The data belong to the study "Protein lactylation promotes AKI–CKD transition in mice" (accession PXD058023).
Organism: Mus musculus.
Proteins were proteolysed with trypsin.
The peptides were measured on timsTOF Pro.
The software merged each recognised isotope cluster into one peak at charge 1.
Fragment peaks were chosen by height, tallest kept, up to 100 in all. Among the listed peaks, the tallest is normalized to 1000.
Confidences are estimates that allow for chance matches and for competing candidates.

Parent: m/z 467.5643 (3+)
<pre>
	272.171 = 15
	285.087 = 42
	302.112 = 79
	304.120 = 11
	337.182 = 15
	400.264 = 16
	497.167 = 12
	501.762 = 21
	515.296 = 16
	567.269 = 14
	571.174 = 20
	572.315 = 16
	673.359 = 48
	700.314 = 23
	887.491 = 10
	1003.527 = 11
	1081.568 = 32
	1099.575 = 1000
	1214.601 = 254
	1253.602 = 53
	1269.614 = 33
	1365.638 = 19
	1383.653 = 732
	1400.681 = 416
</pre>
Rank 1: WDPDK(hib)TGDKPR
Probability correct: 0.90
Elemental formula: C61H93N17O21; Bonds covered: 9 of 10; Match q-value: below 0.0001
Ions assigned: y2 272.171; b2 302.112; y6++ 337.182; y3 400.264; y8++ 501.762; y4 515.296; y5 572.315; y6 673.359; internal PDK(hib)TGD 700.314; y7 887.491; y9-H2O 1081.568; y9 1099.575; y10 1214.601; p 1400.681